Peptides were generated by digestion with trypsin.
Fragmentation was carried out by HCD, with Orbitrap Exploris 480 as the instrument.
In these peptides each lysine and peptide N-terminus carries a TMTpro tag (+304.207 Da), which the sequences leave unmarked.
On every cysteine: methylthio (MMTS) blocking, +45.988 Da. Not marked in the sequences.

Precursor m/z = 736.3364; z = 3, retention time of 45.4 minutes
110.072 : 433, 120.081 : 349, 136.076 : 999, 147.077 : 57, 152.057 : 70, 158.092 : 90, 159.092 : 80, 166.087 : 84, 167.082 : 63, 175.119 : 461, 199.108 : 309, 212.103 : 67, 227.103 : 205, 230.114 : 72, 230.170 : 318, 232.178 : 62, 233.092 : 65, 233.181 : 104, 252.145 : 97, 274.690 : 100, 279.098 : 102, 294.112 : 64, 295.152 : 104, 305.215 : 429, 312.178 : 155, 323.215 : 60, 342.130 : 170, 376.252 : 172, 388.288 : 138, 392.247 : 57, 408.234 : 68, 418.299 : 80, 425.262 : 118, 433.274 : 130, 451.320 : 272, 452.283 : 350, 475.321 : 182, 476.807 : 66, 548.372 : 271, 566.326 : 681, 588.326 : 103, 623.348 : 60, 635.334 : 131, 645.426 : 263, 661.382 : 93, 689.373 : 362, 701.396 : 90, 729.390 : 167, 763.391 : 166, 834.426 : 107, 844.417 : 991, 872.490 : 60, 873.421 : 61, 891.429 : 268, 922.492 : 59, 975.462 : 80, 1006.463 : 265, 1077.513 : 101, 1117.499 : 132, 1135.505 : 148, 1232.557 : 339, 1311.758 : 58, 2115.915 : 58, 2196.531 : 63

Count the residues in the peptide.
The peptide is 15 residues long.

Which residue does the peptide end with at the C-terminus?
Arginine [R].

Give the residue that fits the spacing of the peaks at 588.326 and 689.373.
Between the peaks lies a gap of 101.047, matching threonine (T), for which the residue mass is 101.048.

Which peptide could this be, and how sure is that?
* FNYDMPEDSDTYLHR (confidence 99%)

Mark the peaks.
- 110.07: Imm-H
- 120.08: Imm-F
- 136.08: Imm-Y
- 158.09: y(1)-NH3
- 175.12: y(1)
- 199.11: int PE-CO
- 227.10: int PE
- 279.10: int YD
- 295.15: y(2)-NH3
- 305.22: cleaved tag
- 312.18: y(2)
- 342.13: int PED
- 408.23: y(3)-NH3
- 425.26: y(3)
- 452.28: b(1)
- 566.33: b(2)
- 588.33: y(4)
- 689.37: y(5)
- 701.40: a(3)
- 729.39: b(3)
- 844.42: b(4)
- 873.42: y(7)-H2O
- 891.43: y(7)
- 975.46: b(5)
- 1006.46: y(8)
- 1117.50: y(9)-H2O
- 1135.51: y(9)
- 1232.56: y(10)

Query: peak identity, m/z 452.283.
You are looking at b(1) at m/z 452.283, which corresponds to the first residue (F), charge 1+.

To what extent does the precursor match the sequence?
The m/z should be 736.3393 in theory, so the error is -4.0 ppm.